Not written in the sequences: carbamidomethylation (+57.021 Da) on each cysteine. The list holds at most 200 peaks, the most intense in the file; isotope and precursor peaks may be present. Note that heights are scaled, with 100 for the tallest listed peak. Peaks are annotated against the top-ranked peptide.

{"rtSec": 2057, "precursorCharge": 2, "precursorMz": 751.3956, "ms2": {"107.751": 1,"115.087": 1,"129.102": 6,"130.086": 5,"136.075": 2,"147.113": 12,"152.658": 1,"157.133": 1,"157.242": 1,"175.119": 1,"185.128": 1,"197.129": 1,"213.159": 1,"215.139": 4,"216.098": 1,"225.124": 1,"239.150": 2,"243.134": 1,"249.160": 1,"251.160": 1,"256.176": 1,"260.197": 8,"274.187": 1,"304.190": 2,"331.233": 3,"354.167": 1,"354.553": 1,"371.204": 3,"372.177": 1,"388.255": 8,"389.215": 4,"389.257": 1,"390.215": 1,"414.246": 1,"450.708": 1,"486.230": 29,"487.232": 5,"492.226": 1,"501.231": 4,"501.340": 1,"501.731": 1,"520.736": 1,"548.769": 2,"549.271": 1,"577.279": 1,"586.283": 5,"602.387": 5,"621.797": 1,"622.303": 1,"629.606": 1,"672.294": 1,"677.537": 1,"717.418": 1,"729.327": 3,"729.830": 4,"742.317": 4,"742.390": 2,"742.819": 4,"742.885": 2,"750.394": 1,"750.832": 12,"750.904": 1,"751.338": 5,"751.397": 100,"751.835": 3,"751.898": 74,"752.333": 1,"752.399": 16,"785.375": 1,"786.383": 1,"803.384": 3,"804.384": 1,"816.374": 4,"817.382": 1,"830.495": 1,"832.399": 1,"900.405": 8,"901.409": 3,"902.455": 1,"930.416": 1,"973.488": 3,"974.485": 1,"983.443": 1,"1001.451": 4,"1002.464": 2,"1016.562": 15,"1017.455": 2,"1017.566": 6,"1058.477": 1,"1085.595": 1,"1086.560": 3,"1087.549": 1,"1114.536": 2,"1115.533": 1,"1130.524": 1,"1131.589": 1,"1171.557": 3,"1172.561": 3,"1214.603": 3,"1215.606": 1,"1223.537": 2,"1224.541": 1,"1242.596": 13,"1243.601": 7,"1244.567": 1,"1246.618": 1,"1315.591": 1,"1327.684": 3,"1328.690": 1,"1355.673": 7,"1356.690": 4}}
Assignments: 147.113 [y1 +K]; 260.197 [y2 +I]; 331.233 [y3 +A]; 388.255 [y4 +G]; 501.340 [y5 +I]; 602.387 [y6 +T]; 717.418 [y7 +D]; 830.495 [y8 +I]; 1016.562 [y10 +GE]; 1131.589 [y11 +N[Deamidated]]; 1246.618 [y12 +D]; 256.176 [b2 +VR]; 371.204 [b3 +D]; 486.230 [b4 +N[Deamidated]]; 672.294 [b6 +GE]; 785.375 [b7 +I]; 900.405 [b8 +D]; 450.708 [b8++]; 1001.451 [b9 +T]; 501.231 [b9++]; 1114.536 [b10 +I]; 1171.557 [b11 +G]; 586.283 [b11++]; 1242.596 [b12 +A]; 621.797 [b12++]; 1355.673 [b13 +I]; 129.102 [y1-H2O]; 130.086 [y1-NH3]; 239.150 [b2-NH3]; 983.443 [b9-H2O]; 492.226 [b9-H2O++]; 548.769 [b10-H2O++]; 577.279 [b11-H2O++]; 1214.603 [a12]; 1327.684 [a13]; 742.390 [precursor-H2O++]; 751.397 [precursor++]; 157.133 [internal-AI-CO]; 185.128 [internal-AI]; 197.129 [internal-TI-H2O]; 215.139 [internal-TI]; 225.124 [internal-EI-H2O]; 243.134 [internal-EI]; 389.257 [y4 13C]; 487.232 [b4 13C]; 501.731 [b9++ 13C]; 549.271 [b10-H2O++ 13C]; 622.303 [b12++ 13C]; 742.885 [precursor-H2O++ 13C]; 751.898 [precursor++ 13C]; 752.399 [precursor++ 13C2]; 786.383 [b7 13C]; 901.409 [b8 13C]; 1017.566 [y10 13C]; 1115.533 [b10 13C]; 1172.561 [b11 13C]; 1215.606 [a12 13C]; 1243.601 [b12 13C]; 1328.690 [a13 13C]
Assignment: VRDN[Deamidated]GEIDTIGAIK - firm
Molecular formula: C63H108N18O24
Precursor mass error: -1.2 ppm
Protein match: Aspartate--tRNA(Asp/Asn) ligase (aspS, P73851)
Position in protein: 365-378
Protein's organism: Synechocystis sp.
Neutral mass: 1500.777 Da
Stretches of unproven order: V1-R2, G5-E6

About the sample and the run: Sample: Synechocystis sp. PCC 6803 substr. GT-I. The sample: strain: PCC 6803 substrain GT-I; material: cells; medium: BG-11; setting: turbidostat photobioreactor, artificial day-night light regime, 7% CO2. Digest: trypsin. The peptide ions were fragmented by HCD; the mass spectrometer was Q Exactive HF.